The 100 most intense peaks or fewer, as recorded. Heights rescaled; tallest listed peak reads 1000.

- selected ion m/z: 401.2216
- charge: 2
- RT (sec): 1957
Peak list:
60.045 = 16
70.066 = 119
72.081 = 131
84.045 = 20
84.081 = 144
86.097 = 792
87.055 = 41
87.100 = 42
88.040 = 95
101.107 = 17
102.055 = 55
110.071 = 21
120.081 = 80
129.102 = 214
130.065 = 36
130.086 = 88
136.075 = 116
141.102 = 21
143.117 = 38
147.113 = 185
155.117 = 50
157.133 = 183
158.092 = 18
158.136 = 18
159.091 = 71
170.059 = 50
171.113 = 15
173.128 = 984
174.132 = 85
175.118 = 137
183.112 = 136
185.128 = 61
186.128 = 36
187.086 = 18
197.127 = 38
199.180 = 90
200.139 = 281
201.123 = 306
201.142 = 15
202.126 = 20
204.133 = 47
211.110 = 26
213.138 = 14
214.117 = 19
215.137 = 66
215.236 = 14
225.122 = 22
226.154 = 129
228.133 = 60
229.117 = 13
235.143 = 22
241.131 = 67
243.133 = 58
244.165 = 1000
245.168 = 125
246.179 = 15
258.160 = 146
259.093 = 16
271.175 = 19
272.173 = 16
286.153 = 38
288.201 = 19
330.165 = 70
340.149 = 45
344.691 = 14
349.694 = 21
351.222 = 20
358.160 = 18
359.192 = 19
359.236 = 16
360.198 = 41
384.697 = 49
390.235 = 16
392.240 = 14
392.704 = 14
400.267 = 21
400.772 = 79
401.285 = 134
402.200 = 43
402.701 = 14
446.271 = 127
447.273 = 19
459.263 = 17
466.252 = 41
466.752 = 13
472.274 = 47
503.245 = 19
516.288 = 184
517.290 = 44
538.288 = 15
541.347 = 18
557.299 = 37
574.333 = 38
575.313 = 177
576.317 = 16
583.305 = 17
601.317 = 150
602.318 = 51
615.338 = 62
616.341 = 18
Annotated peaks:
  147.113 y1
  244.165 y2
  359.192 y3
  472.274 y4
  601.317 y5
  201.123 b2
  330.165 b3
  129.102 y1-H2O
  130.086 y1-NH3
  226.154 y2-H2O
  583.305 y5-H2O
  183.112 b2-H2O
  60.045 a1
  173.128 a2
  392.704 precursor-NH3^2
  215.137 int(LE-CO)
  225.122 int(LE-H2O)
  229.117 int(LD)
  243.133 int(LE)
  340.149 int(ELD-H2O)
  358.160 int(ELD)
  70.066 imm P
  84.045 imm E-H2O
  84.081 imm K-NH3
  86.097 imm L/I
  88.040 imm D
  101.107 imm K
  102.055 imm E
  87.100 imm L/I+i
  174.132 a2+i
  202.126 b2+i
  245.168 y2+i
  602.318 y5+i
Interpretation: SLELDPK (98%)
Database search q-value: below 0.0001; Measured neutral mass: 800.429 Da; Order not shown by the fragments: S1-L2

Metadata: Material from Nasonia vitripennis was analysed. Tissues crushed in liquid nitrogen, lysed in PBS with 0.1% SDS and protease inhibitors; 15 µg short-run SDS-PAGE, single band in-gel reduced, alkylated, trypsin-digested; label-free nanoLC-MS/MS on Q Exactive HF. Enzymatic digestion was performed using trypsin. Spectra were acquired on Q Exactive HF.